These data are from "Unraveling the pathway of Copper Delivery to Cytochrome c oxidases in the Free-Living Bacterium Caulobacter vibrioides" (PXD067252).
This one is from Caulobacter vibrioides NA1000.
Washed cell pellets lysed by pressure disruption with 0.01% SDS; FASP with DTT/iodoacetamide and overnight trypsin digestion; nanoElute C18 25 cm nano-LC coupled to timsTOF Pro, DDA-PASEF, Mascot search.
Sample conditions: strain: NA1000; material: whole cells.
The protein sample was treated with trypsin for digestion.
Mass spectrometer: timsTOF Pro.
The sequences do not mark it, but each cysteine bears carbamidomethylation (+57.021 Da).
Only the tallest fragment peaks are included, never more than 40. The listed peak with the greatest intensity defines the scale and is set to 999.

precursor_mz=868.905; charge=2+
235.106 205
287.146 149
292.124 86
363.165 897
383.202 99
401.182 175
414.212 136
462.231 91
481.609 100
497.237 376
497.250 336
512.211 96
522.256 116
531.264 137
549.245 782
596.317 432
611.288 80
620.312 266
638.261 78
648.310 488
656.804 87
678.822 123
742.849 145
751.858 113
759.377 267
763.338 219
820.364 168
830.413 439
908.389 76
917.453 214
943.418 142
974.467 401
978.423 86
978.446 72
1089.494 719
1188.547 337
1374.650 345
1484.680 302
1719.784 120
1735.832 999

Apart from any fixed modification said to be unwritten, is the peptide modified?
Nope.

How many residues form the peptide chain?
Number of residues: 15.

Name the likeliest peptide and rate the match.
AYQWVDGSAYVNHVQ (very strong)

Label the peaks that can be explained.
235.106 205 b2
287.146 149 unassigned
292.124 86 unassigned
363.165 897 b3
383.202 99 y3
401.182 175 int WVD
414.212 136 int QWV
462.231 91 unassigned
481.609 100 unassigned
497.237 376 unassigned
497.250 336 y4
512.211 96 unassigned
522.256 116 unassigned
531.264 137 unassigned
549.245 782 b4
596.317 432 y5
611.288 80 unassigned
620.312 266 unassigned
638.261 78 unassigned
648.310 488 b5
656.804 87 unassigned
678.822 123 y12-H2O++
742.849 145 y13-H2O++
751.858 113 y13++
759.377 267 y6
763.338 219 b6
820.364 168 b7
830.413 439 y7
908.389 76 unassigned
917.453 214 y8
943.418 142 unassigned
974.467 401 y9
978.423 86 b9
978.446 72 unassigned
1089.494 719 y10
1188.547 337 y11
1374.650 345 y12
1484.680 302 y13-H2O
1719.784 120 unassigned
1735.832 999 unassigned